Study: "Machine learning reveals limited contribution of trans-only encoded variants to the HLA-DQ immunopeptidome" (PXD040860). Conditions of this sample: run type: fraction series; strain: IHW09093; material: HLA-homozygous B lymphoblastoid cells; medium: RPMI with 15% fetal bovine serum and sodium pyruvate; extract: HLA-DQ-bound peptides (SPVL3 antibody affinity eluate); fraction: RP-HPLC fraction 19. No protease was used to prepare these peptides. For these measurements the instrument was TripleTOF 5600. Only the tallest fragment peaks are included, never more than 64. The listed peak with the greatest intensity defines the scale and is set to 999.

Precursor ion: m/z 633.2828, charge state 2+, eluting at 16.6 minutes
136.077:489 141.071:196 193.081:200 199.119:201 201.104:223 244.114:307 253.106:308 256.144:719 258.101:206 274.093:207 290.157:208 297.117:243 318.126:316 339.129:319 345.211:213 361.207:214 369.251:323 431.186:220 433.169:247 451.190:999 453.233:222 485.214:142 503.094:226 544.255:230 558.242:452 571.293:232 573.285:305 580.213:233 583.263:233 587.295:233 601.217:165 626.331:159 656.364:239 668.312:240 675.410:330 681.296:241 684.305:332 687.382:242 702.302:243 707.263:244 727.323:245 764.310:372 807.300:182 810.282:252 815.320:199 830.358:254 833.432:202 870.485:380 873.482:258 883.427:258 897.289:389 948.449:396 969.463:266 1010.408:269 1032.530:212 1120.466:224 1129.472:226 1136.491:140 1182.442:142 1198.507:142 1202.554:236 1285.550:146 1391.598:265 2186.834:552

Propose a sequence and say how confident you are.
* GVVISDDEPGYD, probability 99%

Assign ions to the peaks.
451.190 → y4
136.077 → Y immonium
897.289 → y8
369.251 → b4
1010.408 → y9
969.463 → b10
810.282 → y7
433.169 → y4-H2O
297.117 → y2
668.312 → b7-H2O
580.213 → y5
571.293 → b6
431.186 → internal-ISDD

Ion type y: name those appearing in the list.
y2, y4, y5, y7, y8 and y9.

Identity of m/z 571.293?
The ion b6 gives the peak at m/z 571.293; it corresponds to the first 6 residues (GVVISD), charge 1+.

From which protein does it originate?
Hypoxanthine-guanine phosphoribosyltransferase (HPRT1, P00492), residues 7 to 18.

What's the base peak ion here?
m/z 451.190 is identified as y4, representing the last 4 residues (PGYD), charge 1+.